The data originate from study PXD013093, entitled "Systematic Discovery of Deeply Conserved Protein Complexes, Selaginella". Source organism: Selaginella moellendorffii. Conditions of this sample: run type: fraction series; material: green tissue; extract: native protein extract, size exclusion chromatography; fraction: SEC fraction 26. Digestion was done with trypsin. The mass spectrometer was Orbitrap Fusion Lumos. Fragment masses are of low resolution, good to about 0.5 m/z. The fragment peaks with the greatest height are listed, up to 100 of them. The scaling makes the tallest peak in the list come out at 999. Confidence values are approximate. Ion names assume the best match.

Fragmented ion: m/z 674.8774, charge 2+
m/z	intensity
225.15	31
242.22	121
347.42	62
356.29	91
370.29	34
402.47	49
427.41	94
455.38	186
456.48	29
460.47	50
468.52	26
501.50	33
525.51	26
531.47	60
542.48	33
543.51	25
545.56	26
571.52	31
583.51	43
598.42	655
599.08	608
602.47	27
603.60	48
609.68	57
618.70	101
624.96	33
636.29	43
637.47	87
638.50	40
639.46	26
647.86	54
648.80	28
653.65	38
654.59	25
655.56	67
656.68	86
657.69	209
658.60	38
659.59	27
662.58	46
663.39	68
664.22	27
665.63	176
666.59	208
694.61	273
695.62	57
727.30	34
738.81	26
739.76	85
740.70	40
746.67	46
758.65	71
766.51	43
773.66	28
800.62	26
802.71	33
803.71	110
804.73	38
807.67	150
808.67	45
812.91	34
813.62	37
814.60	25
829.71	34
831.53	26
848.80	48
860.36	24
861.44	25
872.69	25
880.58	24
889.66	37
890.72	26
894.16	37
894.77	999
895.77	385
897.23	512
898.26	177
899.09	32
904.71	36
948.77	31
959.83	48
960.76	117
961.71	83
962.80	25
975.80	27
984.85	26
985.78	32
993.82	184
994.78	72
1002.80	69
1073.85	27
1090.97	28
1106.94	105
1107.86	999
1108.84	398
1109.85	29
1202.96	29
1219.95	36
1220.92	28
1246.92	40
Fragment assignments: y3 +AEK = 347.42, y4 +L = 460.47, y5 +A = 531.47, y6 +Y = 694.61, y7 +I = 807.67, y8 +S = 894.77, y9 +V = 993.82, y10 +N = 1107.86, y11 2+ +Q = 618.70, b2 +LQ = 242.22, b3 +N = 356.29, b4 +V = 455.38, b5 +S = 542.48, b6 +I = 655.56, b8 +YA = 889.66, b9 +L = 1002.80, b10 +A = 1073.85, b11 +E = 1202.96, y9-H2O = 975.80, b5-NH3 = 525.51, b6-H2O = 637.47, b7-H2O = 800.62, b8-NH3 = 872.69, b9-NH3 = 985.78, a4 = 427.41, b4 M+1 = 456.48, y6 M+1 = 695.62, y7 M+1 = 808.67, b8 M+1 = 890.72, y8 M+1 = 895.77, y9 M+1 = 994.78, y10 M+1 = 1108.84
Suggested sequence: LQNVSIYALAEK
Assignment confidence: confident, 99%
Explained intensity: 49%
Bonds covered: 11 of 11
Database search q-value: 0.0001
Observed mass: 1347.740 Da
Stretches of unproven order: none